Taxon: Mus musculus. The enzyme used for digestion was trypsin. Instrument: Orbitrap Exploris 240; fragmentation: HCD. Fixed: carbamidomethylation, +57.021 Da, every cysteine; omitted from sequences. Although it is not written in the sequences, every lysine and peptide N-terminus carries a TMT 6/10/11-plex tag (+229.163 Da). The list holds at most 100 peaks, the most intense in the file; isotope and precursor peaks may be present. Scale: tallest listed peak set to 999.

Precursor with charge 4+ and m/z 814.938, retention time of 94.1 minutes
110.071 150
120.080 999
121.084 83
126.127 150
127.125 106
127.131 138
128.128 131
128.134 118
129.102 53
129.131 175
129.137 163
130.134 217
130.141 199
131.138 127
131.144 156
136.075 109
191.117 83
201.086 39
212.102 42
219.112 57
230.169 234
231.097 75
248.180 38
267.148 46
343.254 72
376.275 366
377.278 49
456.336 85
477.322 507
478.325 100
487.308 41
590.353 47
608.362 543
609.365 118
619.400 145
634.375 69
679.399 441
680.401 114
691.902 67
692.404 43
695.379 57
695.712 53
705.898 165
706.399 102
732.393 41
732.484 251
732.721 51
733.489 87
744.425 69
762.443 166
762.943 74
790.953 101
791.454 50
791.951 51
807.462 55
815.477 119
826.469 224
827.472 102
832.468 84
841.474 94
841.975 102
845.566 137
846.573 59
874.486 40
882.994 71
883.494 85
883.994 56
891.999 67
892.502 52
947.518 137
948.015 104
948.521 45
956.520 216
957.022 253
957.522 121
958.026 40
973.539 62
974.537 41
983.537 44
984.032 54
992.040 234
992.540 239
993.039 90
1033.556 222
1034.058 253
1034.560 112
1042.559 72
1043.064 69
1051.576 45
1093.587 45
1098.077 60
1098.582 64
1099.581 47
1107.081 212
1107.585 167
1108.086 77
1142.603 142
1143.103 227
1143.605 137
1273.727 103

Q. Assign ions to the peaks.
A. 376.275 = y1 | 477.322 = y2 | 608.362 = y3 | 679.399 = y4 | 826.469 = y5 | 973.539 = y6 | 343.254 = b1 | 456.336 = b2 | 619.400 = b3 | 732.484 = b4 | 845.566 = b5 | 1273.727 = b9 | 705.898 = b10++ | 762.443 = b11++ | 790.953 = b12++ | 841.474 = b13++ | 891.999 = b14++ | 956.520 = b15++ | 992.040 = b16++ | 1042.559 = b17++ | 1107.081 = b18++ | 1142.603 = b19++ | 590.353 = y3-H2O | 832.468 = b13-H2O++ | 882.994 = b14-H2O++ | 883.494 = b14-NH3++ | 947.518 = b15-H2O++ | 1033.556 = b17-H2O++ | 1098.077 = b18-H2O++ | 191.117 = internal AF-CO | 201.086 = internal EA | 219.112 = internal AF | 231.097 = internal TE | 110.071 = H immonium | 120.080 = F immonium | 136.075 = Y immonium | 230.169 = whole tag | 126.127 = reporter ion | 127.125 = reporter ion | 127.131 = reporter ion | 128.128 = reporter ion | 128.134 = reporter ion | 129.131 = reporter ion | 129.137 = reporter ion | 130.134 = reporter ion | 130.141 = reporter ion | 131.138 = reporter ion | 131.144 = reporter ion | 121.084 = F immonium isotope | 377.278 = y1 isotope | 478.325 = y2 isotope | 609.365 = y3 isotope | 680.401 = y4 isotope | 706.399 = b10++ isotope | 733.489 = b4 isotope | 762.943 = b11++ isotope | 791.454 = b12++ isotope | 791.951 = b12++ 2nd isotope | 827.472 = y5 isotope | 841.975 = b13++ isotope | 846.573 = b5 isotope | 883.994 = b14-NH3++ isotope | 892.502 = b14++ isotope | 948.015 = b15-H2O++ isotope | 948.521 = b15-H2O++ 2nd isotope | 957.022 = b15++ isotope | 957.522 = b15++ 2nd isotope | 958.026 = b15++ 3rd isotope | 974.537 = y6 isotope | 992.540 = b16++ isotope | 993.039 = b16++ 2nd isotope | 1034.058 = b17-H2O++ isotope | 1034.560 = b17-H2O++ 2nd isotope | 1043.064 = b17++ isotope | 1098.582 = b18-H2O++ isotope | 1107.585 = b18++ isotope | 1108.086 = b18++ 2nd isotope | 1143.103 = b19++ isotope | 1143.605 = b19++ 2nd isotope

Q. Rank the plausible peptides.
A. ILYLINQGEHLGTTEATEAFFAMTK
Assignment confidence: 0.99
Other possibilities: n/a

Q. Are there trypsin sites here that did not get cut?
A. No missed cleavages.